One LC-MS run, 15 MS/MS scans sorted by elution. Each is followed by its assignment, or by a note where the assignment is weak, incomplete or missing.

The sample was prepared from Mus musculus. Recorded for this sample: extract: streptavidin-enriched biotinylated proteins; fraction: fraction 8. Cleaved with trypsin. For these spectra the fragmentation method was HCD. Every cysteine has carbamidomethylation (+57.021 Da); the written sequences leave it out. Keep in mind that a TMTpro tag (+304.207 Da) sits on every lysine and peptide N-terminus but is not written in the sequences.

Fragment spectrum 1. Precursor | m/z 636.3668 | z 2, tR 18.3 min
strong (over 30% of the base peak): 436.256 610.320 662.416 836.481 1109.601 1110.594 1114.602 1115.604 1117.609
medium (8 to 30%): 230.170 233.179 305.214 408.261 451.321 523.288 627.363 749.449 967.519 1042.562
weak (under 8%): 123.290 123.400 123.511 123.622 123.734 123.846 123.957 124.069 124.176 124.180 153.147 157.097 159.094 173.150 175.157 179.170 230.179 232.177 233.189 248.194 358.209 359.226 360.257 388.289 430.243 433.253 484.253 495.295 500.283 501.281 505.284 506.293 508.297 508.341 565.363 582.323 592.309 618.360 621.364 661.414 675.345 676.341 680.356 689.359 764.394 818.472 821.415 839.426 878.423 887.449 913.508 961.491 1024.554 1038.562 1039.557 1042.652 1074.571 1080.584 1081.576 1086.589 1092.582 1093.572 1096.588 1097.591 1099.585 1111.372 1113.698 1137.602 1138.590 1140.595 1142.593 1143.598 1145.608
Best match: MSSPGGK
How sure: high, 99%
Not ruled out: -
Calculated mass: 1270.7201 Da
Source protein: Ras association (RalGDS/AF-6) and pleckstrin homology domains 1 (Raph1, F2Z3U3)
Neutral mass: 1270.719 Da
Explained peaks: 662.416 is y4, 836.481 is y6, 610.320 is b3, 436.256 is b1, 749.449 is y5, 523.288 is b2, 627.363 is precursor-H2O²⁺, 305.214 is intact tag, 451.321 is y1, 408.261 is a1, 592.309 is b3-H2O, 821.415 is b6, 508.341 is y2, 582.323 is a3, 764.394 is b5, 565.363 is y3, 818.472 is y6-H2O, 495.295 is a2, 689.359 is b4-H2O

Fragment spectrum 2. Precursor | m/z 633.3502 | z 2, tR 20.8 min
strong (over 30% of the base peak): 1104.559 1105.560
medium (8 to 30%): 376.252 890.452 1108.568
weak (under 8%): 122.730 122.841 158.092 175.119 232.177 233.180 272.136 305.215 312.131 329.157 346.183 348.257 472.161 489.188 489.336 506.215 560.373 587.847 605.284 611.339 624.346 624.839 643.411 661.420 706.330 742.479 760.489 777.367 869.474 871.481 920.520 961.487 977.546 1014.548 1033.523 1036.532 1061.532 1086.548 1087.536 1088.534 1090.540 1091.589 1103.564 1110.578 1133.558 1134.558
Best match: AIATVCGNR
How sure: high, 99%
Not ruled out: -
Calculated mass: 1264.6882 Da
Source protein: Protein furry homolog (Fry, E9Q8I9)
Neutral mass: 1264.686 Da
Explained peaks: 890.452 is y8, 376.252 is b1, 777.367 is y7, 661.420 is b4, 175.119 is y1, 489.336 is b2, 760.489 is b5, 624.839 is precursor-NH3²⁺, 560.373 is b3, 624.346 is precursor-H2O²⁺, 742.479 is b5-H2O, 489.188 is y4-NH3, 920.520 is b6, 706.330 is y6, 643.411 is b4-H2O, 348.257 is a1, 305.215 is intact tag, 1091.589 is b8, 346.183 is y3, 158.092 is y1-NH3, 329.157 is y3-NH3, 605.284 is y5, 272.136 is y2-NH3, 977.546 is b7, 506.215 is y4

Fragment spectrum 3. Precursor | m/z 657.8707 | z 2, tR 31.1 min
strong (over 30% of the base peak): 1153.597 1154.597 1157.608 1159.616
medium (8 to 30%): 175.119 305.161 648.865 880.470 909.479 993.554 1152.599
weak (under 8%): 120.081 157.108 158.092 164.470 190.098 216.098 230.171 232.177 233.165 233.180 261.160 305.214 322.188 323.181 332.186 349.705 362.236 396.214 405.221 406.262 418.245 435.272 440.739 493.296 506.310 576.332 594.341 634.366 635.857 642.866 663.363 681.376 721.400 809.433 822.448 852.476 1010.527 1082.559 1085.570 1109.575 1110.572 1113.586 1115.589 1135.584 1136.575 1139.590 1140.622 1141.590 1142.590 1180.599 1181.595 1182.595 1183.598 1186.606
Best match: TSTSQAIFR
How sure: high, 99%
Not ruled out: -
Calculated mass: 1313.7264 Da
Source protein: Aspartate--tRNA ligase, cytoplasmic (Dars1, Q922B2)
Neutral mass: 1313.727 Da
Explained peaks: 880.470 is b6, 175.119 is y1, 993.554 is b7, 648.865 is precursor-H2O²⁺, 909.479 is y8, 305.161 is y2-NH3, 809.433 is b5, 1140.622 is b8, 406.262 is b1, 120.081 is immonium F, 158.092 is y1-NH3, 721.400 is y6, 822.448 is y7, 681.376 is b4, 322.188 is y2, 594.341 is b3, 506.310 is y4, 305.214 is intact tag, 493.296 is b2, 418.245 is y3-NH3, 435.272 is y3, 852.476 is a6, 634.366 is y5, 576.332 is b3-H2O, 663.363 is b4-H2O, 157.108 is y1-H2O

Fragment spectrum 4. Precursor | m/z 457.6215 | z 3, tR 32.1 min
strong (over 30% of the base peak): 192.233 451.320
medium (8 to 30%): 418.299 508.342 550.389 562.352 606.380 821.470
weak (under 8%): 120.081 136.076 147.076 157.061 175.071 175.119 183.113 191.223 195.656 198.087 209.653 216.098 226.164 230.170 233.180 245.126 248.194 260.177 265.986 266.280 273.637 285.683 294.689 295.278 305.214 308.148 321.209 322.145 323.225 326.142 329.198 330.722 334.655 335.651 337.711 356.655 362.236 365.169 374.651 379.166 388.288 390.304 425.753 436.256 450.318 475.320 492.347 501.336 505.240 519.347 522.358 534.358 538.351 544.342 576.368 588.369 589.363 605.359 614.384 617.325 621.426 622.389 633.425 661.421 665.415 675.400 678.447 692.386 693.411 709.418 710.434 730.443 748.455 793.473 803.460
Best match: ITSSQVK
How sure: high, 99%
Not ruled out: -
Calculated mass: 1369.8426 Da
Source protein: Vacuolar protein sorting-associated protein 8 homolog (Vps8, Q0P5W1)
Neutral mass: 1369.843 Da
Explained peaks: 451.320 is y1, 550.389 is y2, 418.299 is b1, 821.470 is b5, 606.380 is b3, 675.400 is b4-H2O, 588.369 is b3-H2O, 519.347 is b2, 661.421 is y3-NH3, 305.214 is intact tag, 693.411 is b4, 501.336 is b2-H2O, 803.460 is b5-H2O, 793.473 is a5, 390.304 is a1, 748.455 is y4-NH3, 665.415 is a4, 226.164 is y1²⁺, 678.447 is y3

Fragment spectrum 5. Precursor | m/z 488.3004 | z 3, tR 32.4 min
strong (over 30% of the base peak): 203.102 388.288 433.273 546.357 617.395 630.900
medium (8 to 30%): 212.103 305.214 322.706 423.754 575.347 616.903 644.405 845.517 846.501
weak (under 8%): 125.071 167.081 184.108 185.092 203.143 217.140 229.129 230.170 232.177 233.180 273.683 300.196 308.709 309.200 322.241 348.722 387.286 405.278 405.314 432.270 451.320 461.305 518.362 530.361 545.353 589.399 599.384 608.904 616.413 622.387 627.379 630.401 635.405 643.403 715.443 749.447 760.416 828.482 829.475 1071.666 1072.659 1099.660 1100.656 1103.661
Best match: QLAPNKPS
How sure: high, 99%
Not ruled out: -
Calculated mass: 1461.8801 Da
Source protein: Rho-associated protein kinase 2 (Rock2, P70336)
Neutral mass: 1461.879 Da
Explained peaks: 203.102 is y2, 617.395 is b3, 546.357 is b2, 630.900 is b6²⁺, 433.273 is b1, 644.405 is int PNK, 212.103 is int PN, 846.501 is y5, 305.214 is intact tag, 423.754 is y5²⁺, 635.405 is y3, 184.108 is int PN-CO, 518.362 is a2, 589.399 is a3, 749.447 is y4, 530.361 is int KP, 405.278 is a1, 829.475 is y5-NH3, 715.443 is int APNK, 185.092 is y2-H2O, 599.384 is b3-H2O, 309.200 is y3-H2O²⁺, 622.387 is b6-NH3²⁺

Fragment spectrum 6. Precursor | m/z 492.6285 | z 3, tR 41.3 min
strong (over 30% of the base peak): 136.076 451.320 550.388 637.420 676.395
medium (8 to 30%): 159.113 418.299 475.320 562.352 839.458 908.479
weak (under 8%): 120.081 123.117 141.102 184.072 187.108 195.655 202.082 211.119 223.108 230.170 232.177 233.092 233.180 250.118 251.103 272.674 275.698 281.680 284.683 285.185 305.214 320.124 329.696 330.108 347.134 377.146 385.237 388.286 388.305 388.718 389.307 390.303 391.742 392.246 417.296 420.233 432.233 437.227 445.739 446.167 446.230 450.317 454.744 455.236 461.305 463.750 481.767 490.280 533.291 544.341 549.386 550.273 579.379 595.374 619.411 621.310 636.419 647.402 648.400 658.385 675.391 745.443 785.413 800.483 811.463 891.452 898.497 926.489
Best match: IGSNYSVK
How sure: high, 99%
Not ruled out: -
Calculated mass: 1474.8641 Da
Source protein: Sulfide:quinone oxidoreductase, mitochondrial (Sqor, Q9R112)
Neutral mass: 1474.864 Da
Explained peaks: 136.076 is immonium Y, 451.320 is y1, 676.395 is b4, 550.388 is y2, 637.420 is y3, 908.479 is b6-H2O, 418.299 is b1, 562.352 is b3, 475.320 is b2, 159.113 is int SV-CO, 839.458 is b5, 926.489 is b6, 544.341 is b3-H2O, 305.214 is intact tag, 648.400 is a4, 658.385 is b4-H2O, 811.463 is a5, 233.092 is int YS-H2O, 619.411 is y3-H2O, 187.108 is int SV, 390.303 is a1, 251.103 is int YS, 223.108 is int YS-CO, 800.483 is y4, 184.072 is int SN-H2O, 275.698 is y2²⁺, 202.082 is int SN, 391.742 is y4-H2O²⁺, 898.497 is a6

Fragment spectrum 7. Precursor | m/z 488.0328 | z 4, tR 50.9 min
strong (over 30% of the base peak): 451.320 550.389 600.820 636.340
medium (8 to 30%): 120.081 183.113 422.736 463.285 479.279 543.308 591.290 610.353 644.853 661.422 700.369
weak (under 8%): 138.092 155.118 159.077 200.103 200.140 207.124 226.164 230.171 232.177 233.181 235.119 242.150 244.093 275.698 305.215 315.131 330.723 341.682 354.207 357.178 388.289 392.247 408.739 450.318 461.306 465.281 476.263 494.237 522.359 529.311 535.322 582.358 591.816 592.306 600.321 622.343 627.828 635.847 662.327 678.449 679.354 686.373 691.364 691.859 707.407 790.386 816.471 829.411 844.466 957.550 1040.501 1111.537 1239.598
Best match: SAFPHLQDAQVK
How sure: high, 99%
Not ruled out: -
Calculated mass: 1948.1027 Da
Source protein: Exportin-1 (Xpo1, Q6P5F9)
Neutral mass: 1948.102 Da
Explained peaks: 451.320 is y1, 600.820 is b8²⁺, 636.340 is b9²⁺, 550.389 is y2, 610.353 is b3, 422.736 is b5²⁺, 700.369 is b10²⁺, 120.081 is immonium F, 463.285 is b2, 543.308 is b7²⁺, 479.279 is b6²⁺, 591.290 is int PHLQD, 661.422 is y3-NH3, 844.466 is b5, 305.215 is intact tag, 235.119 is int PH, 957.550 is b6, 275.698 is y2²⁺, 207.124 is int PH-CO, 226.164 is y1²⁺, 592.306 is b8-NH3²⁺, 691.859 is b10-NH3²⁺, 392.247 is b1, 582.358 is a3, 707.407 is b4, 662.327 is int PHLQDA, 357.178 is int LQD, 627.828 is b9-NH3²⁺, 678.449 is y3, 315.131 is int QDA, 816.471 is a5, 591.816 is b8-H2O²⁺, 200.103 is int AQ, 494.237 is int HLQD, 242.150 is int LQ, 244.093 is int QD, 476.263 is int PHLQ, 691.364 is b10-H2O²⁺

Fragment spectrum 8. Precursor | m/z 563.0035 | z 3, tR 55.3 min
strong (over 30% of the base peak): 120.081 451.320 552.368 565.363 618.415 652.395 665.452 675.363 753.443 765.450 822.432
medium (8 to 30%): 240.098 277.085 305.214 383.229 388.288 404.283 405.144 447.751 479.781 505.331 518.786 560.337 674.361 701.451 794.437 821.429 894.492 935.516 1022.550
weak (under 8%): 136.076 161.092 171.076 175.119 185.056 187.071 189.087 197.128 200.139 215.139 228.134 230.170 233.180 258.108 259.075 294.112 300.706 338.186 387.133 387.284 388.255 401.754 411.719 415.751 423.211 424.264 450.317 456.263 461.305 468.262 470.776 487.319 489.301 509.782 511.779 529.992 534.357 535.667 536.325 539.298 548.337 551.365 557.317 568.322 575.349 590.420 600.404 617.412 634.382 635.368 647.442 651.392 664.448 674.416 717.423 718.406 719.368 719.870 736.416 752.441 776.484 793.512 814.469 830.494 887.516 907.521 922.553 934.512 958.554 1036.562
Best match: VTLM[+15.9949]EQLTK
How sure: high, 99%
Not ruled out: -
Calculated mass: 1685.9883 Da
Source protein: Glucose 1,6-bisphosphate synthase (Pgm2l1, Q8CAA7)
Neutral mass: 1685.989 Da
Explained peaks: 552.368 is y2, 451.320 is y1, 618.415 is b3, 665.452 is y3, 765.450 is b4, 505.331 is b2, 894.492 is b5, 1022.550 is b6, 404.283 is b1, 305.214 is intact tag, 701.451 is b4-CH4SO, 405.144 is int M[+15.9949]EQ, 600.404 is b3-H2O, 776.484 is y4-NH3, 647.442 is y3-H2O, 487.319 is b2-H2O, 830.494 is b5-CH4SO, 590.420 is a3, 388.255 is y4-H2O²⁺, 793.512 is y4, 922.553 is y5, 534.357 is y2-H2O, 958.554 is b6-CH4SO, 387.133 is int M[+15.9949]EQ-H2O

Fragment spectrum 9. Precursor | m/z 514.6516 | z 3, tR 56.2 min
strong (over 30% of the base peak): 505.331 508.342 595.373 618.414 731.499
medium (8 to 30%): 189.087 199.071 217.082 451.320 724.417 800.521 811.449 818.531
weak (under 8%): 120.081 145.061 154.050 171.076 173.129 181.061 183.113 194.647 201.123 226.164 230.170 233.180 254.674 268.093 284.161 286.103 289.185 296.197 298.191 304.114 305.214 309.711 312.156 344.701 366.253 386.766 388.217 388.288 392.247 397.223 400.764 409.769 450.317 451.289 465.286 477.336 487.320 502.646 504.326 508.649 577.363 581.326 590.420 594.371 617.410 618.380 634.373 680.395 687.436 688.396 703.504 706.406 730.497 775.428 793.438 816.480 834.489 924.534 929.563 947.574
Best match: VETLSLSGK
How sure: medium, 80%
Not ruled out: VTELSLSGK - very low, 10%
Neutral mass: 1540.933 Da
Explained peaks (first sequence): 595.373 is y3, 508.342 is y2, 505.331 is a2, 451.320 is y1, 254.674 is y2²⁺, 947.574 is b6, 298.191 is y3²⁺, 577.363 is y3-H2O, 305.214 is intact tag, 816.480 is b5-H2O, 226.164 is y1²⁺, 929.563 is b6-H2O, 508.649 is precursor-H2O³⁺, 834.489 is b5, 289.185 is y3-H2O²⁺, 634.373 is b3

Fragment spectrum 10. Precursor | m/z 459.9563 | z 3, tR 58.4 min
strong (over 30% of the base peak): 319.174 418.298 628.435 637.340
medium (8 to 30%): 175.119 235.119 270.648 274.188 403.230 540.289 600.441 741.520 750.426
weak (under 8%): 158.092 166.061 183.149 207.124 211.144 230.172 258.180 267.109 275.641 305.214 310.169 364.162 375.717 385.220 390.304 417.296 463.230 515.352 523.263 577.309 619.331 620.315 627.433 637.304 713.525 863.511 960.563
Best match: LPLLPHEVR
How sure: high, 99%
Not ruled out: -
Calculated mass: 1376.8465 Da
Source protein: ATPase GET3 (Get3, O54984)
Neutral mass: 1376.847 Da
Explained peaks: 637.340 is y5, 418.298 is b1, 628.435 is b3, 319.174 is y5²⁺, 540.289 is y4, 270.648 is y4²⁺, 274.188 is y2, 741.520 is b4, 235.119 is int PH, 403.230 is y3, 600.441 is a3, 750.426 is y6, 175.119 is y1, 960.563 is y8, 390.304 is a1, 515.352 is b2, 620.315 is y5-NH3, 305.214 is intact tag, 364.162 is int PHE, 207.124 is int PH-CO, 713.525 is a4, 211.144 is int PL, 183.149 is int PL-CO, 267.109 is int HE, 863.511 is y7, 310.169 is y5-H2O²⁺, 523.263 is y4-NH3, 463.230 is int PHEV, 375.717 is y6²⁺, 158.092 is y1-NH3, 385.220 is y3-H2O, 619.331 is y5-H2O

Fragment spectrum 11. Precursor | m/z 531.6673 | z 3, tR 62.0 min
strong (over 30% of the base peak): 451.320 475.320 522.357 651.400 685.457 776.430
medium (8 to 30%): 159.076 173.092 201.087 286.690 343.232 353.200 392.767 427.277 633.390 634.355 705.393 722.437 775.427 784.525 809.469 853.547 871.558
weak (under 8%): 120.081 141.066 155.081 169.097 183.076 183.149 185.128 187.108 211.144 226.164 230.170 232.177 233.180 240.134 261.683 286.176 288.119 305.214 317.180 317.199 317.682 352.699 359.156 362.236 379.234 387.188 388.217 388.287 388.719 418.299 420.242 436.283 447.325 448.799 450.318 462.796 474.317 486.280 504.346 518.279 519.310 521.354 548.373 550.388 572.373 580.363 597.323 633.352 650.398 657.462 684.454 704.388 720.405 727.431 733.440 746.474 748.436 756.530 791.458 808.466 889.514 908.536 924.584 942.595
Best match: GLPLVSAEAK
How sure: high, 99%
Not ruled out: -
Calculated mass: 1591.9794 Da
Source protein: [F-actin]-monooxygenase MICAL3 (Mical3, Q8CJ19)
Neutral mass: 1591.980 Da
Explained peaks: 685.457 is b4, 475.320 is b2, 522.357 is y2, 451.320 is y1, 651.400 is y3, 784.525 is b5, 809.469 is y5, 722.437 is y4, 173.092 is int AE-CO, 159.076 is int SA, 853.547 is b6-H2O, 201.087 is int AE, 633.390 is y3-H2O, 871.558 is b6, 288.119 is int SAE, 657.462 is a4, 169.097 is int VS-H2O, 362.236 is b1, 226.164 is y1²⁺, 305.214 is intact tag, 791.458 is y5-H2O, 447.325 is a2, 756.530 is a5, 317.199 is y3-H2O²⁺, 183.076 is int AE-H2O, 187.108 is int VS, 572.373 is b3, 908.536 is y6, 183.149 is int LP-CO, 924.584 is b7-H2O, 359.156 is int SAEA, 942.595 is b7, 211.144 is int LP, 261.683 is y2²⁺, 504.346 is y2-H2O, 387.188 is int VSAE, 597.323 is int PLVSAE, 141.066 is int SA-H2O

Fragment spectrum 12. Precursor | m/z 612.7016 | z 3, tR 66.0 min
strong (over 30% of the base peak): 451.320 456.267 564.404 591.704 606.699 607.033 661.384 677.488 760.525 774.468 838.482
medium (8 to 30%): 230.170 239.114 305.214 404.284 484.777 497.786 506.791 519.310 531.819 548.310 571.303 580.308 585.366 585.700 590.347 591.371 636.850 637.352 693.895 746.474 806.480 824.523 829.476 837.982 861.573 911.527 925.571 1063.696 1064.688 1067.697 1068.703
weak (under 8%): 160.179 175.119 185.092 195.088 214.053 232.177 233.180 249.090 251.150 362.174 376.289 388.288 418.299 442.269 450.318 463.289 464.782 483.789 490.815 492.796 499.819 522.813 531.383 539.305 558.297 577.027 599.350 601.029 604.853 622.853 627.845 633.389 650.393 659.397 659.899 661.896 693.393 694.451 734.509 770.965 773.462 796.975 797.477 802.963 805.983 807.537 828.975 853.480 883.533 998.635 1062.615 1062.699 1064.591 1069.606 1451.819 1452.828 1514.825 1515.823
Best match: VDAALHTM[+15.9949]LLK
How sure: high, 99%
Not ruled out: -
Calculated mass: 1835.0836 Da
Source protein: N-alpha-acetyltransferase 35, NatC auxiliary subunit (Naa35, Q6PHQ8)
Neutral mass: 1835.083 Da
Explained peaks: 774.468 is b5, 661.384 is b4, 451.320 is y1, 564.404 is y2, 591.704 is precursor-CH4SO³⁺ M+1, 607.033 is precursor-H2O³⁺ M+1, 677.488 is y3, 606.699 is precursor-H2O³⁺, 456.267 is b6²⁺, 760.525 is y4-CH4SO, 861.573 is y5-CH4SO, 506.791 is b7²⁺, 591.371 is precursor-CH4SO³⁺, 519.310 is b2, 580.308 is b8²⁺, 925.571 is y5, 824.523 is y4, 590.347 is b3, 637.352 is b9²⁺ M+1, 636.850 is b9²⁺, 531.819 is y6²⁺, 497.786 is b7-H2O²⁺, 571.303 is b8-H2O²⁺, 404.284 is b1, 693.895 is b10²⁺ M+1, 911.527 is b6, 239.114 is int HT, 305.214 is intact tag, 746.474 is a5, 659.899 is y9²⁺ M+1, 522.813 is y6-H2O²⁺, 249.090 is int TM[+15.9949], 693.393 is b10²⁺, 659.397 is y9²⁺, 499.819 is y6-CH4SO²⁺, 633.389 is a4, 362.174 is int TM[+15.9949]L, 998.635 is y6-CH4SO, 251.150 is int LH, 883.533 is a6, 376.289 is a1, 463.289 is y5²⁺, 650.393 is y9-H2O²⁺, 627.845 is b9-H2O²⁺

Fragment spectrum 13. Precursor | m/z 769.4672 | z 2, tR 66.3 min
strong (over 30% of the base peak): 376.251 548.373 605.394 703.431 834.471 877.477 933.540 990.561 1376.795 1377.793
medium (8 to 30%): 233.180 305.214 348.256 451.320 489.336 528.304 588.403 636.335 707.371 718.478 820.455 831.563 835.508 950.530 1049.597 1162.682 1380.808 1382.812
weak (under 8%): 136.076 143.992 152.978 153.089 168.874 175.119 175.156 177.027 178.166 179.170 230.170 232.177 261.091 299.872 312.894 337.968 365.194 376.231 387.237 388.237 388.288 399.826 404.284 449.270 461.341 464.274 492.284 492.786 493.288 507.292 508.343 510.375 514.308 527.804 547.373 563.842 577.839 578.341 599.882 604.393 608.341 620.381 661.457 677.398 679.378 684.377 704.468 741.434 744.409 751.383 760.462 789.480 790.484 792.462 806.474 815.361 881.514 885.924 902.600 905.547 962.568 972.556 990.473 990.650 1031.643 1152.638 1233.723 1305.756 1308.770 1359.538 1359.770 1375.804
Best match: AMEAIGLPK
How sure: high, 99%
Not ruled out: -
Calculated mass: 1536.9195 Da
Source protein: Ras GTPase-activating-like protein IQGAP2 (Iqgap2, Q3UQ44)
Neutral mass: 1536.920 Da
Explained peaks: 548.373 is y2, 990.561 is b7, 376.251 is b1, 877.477 is b6, 718.478 is y4, 820.455 is b5, 707.371 is b4, 636.335 is b3, 1162.682 is y8, 305.214 is intact tag, 451.320 is y1, 831.563 is y5, 348.256 is a1, 962.568 is a7, 507.292 is b2, 661.457 is y3, 902.600 is y6, 760.462 is precursor-H2O²⁺, 1031.643 is y7, 972.556 is b7-H2O, 792.462 is a5, 679.378 is a4, 608.341 is a3

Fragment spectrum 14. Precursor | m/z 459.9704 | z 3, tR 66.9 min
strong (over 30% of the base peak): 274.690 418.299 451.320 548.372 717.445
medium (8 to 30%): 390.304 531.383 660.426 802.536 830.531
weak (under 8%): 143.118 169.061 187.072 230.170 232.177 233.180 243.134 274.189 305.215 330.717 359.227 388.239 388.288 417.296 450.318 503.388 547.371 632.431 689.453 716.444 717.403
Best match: LIEGLPK
How sure: high, 99%
Not ruled out: -
Calculated mass: 1376.8888 Da
Source protein: Large ribosomal subunit protein mL37 (Mrpl37, Q921S7)
Neutral mass: 1376.889 Da
Explained peaks: 717.445 is b4, 548.372 is y2, 274.690 is y2²⁺, 451.320 is y1, 418.299 is b1, 531.383 is b2, 830.531 is b5, 660.426 is b3, 802.536 is a5, 390.304 is a1, 305.215 is intact tag, 503.388 is a2, 187.072 is int EG, 632.431 is a3, 243.134 is int IE, 169.061 is int EG-H2O, 689.453 is precursor²⁺

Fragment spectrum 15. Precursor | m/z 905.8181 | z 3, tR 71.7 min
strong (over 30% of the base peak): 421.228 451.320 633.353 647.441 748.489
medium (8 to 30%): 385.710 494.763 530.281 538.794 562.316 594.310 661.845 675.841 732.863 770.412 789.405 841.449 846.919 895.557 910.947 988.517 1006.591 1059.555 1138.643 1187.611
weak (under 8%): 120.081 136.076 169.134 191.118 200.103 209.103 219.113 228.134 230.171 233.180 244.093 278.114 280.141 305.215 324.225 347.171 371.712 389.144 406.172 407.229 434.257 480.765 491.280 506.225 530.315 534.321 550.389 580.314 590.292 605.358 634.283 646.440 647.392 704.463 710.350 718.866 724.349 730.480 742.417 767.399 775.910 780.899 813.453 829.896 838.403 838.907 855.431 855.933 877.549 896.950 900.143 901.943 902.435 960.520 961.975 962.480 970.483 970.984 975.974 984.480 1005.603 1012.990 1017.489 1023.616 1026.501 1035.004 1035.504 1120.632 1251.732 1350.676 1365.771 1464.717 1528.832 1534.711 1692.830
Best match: EGAAHAFAQYNLDQFTPVK
How sure: high, 99%
Not ruled out: -
Calculated mass: 2714.4313 Da
Source protein: F-actin-capping protein subunit alpha-2 (Capza2, P47754)
Neutral mass: 2714.432 Da
Explained peaks: 647.441 is y3, 748.489 is y4, 451.320 is y1, 421.228 is b6²⁺, 633.353 is b4, 594.310 is b9²⁺, 385.710 is b5²⁺, 732.863 is b11²⁺, 530.281 is b8²⁺, 770.412 is b5, 494.763 is b7²⁺, 846.919 is b13²⁺, 841.449 is b6, 562.316 is b3, 895.557 is y5, 789.405 is b12²⁺, 988.517 is b7, 1059.555 is b8, 675.841 is b10²⁺, 910.947 is b14²⁺, 1187.611 is b9, 1138.643 is y7, 1006.591 is y6-NH3, 550.389 is y2, 742.417 is a5, 1023.616 is y6, 434.257 is b1, 838.907 is b13-NH3²⁺ M+1, 1365.771 is y9, 1350.676 is b10, 1251.732 is y8, 1026.501 is b16-NH3²⁺, 838.403 is b13-NH3²⁺, 278.114 is int YN, 324.225 is y3²⁺, 1464.717 is b11, 960.520 is a7, 305.215 is intact tag, 1035.504 is b16²⁺ M+1, 244.093 is int DQ, 984.480 is b15²⁺, 120.081 is immonium F, 1528.832 is y10, 534.321 is a3, 191.118 is int AF-CO, 491.280 is b2, 730.480 is y4-H2O, 219.113 is int AF, 200.103 is int AQ, 1120.632 is y7-H2O, 136.076 is immonium Y, 902.435 is b14-NH3²⁺, 975.974 is b15-NH3²⁺, 1035.004 is b16²⁺, 605.358 is a4, 228.134 is int NL, 1692.830 is b13, 877.549 is y5-H2O, 1005.603 is y6-H2O, 780.899 is b12-NH3²⁺, 900.143 is precursor-NH3³⁺, 813.453 is a6, 209.103 is int AH, 901.943 is b14-H2O²⁺, 280.141 is int AAH, 406.172 is int QYN, 506.225 is int YNLD, 347.171 is int FAQ, 724.349 is b11-NH3²⁺